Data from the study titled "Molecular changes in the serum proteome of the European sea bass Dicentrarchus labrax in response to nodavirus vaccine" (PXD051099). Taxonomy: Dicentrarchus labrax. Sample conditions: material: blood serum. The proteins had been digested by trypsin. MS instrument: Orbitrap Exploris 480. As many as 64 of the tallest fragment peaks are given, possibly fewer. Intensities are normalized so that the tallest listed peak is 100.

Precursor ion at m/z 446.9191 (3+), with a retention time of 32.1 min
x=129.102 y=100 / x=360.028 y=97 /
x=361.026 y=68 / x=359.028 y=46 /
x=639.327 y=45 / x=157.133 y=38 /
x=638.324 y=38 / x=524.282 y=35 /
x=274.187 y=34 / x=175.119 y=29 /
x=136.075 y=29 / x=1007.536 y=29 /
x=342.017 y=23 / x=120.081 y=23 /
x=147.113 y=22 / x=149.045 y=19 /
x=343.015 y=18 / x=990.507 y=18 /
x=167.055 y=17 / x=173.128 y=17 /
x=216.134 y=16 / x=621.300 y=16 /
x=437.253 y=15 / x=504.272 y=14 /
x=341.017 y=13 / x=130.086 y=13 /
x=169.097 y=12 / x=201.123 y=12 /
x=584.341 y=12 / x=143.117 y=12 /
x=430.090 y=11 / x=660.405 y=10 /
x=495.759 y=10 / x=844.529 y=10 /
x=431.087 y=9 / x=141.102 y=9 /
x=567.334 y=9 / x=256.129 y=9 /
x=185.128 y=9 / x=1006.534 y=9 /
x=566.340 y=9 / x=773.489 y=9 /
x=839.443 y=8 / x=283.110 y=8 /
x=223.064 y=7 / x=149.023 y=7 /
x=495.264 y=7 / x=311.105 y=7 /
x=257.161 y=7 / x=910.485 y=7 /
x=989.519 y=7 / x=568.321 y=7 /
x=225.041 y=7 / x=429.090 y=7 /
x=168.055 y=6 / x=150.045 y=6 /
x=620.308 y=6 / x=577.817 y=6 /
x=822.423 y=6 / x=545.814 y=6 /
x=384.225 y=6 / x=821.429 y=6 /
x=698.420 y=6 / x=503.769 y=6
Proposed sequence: AIM[+15.9949]YALANTVKK, probability 90%
Calculated monoisotopic mass: 1337.7377 Da
Mass error: -1.7 ppm
Bonds covered: 5 of 11
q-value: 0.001
From protein: Apolipoprotein Ba (apoba, A0A8C4DSJ0)
Location: 426-437
Organism: Dicentrarchus labrax
Residues whose order the peaks leave open: A1-I2, M3-Y4, A7-K11
Fragment matches: 129.102 [y1-H2O], 130.086 [y1-NH3], 136.075 [immonium Y], 147.113 [y1], 157.133 [a2], 185.128 [b2], 545.814 [y10-CH4SO 2+], 577.817 [y10 2+], 660.405 [y6], 773.489 [y7], 844.529 [y8]
Probably mixed in: LSKPASLNSYVR/3 at m/z 445.59, with 175.119 [y1], 201.123 [b2], 274.187 [y2], 437.253 [y3], 524.282 [y4], 584.341 [b6], 638.324 [y5], 1006.534 [y9]